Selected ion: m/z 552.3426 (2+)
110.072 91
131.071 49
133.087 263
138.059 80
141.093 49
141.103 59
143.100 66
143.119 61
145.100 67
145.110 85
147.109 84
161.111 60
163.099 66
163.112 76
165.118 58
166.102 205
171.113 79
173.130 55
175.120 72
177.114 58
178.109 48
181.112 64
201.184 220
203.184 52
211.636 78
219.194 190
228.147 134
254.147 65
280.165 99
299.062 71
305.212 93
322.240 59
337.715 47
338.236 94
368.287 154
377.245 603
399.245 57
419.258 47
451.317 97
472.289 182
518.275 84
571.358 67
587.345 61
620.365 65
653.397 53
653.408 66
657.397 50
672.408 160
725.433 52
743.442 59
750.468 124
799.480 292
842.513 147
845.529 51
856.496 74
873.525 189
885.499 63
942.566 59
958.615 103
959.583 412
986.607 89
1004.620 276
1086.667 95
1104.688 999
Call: not identified
Measured neutral mass: 1102.671 Da

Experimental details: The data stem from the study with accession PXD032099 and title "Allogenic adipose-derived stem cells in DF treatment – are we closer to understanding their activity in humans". This one is from Homo sapiens. Sample details: material: wound scraping; clinical group: neuropathic diabetic foot ulcer. The digest was prepared with trypsin. For these measurements the instrument was Q Exactive. Peaks come from MaxQuant's processed lists, in which most multiply charged fragments are given as 1+.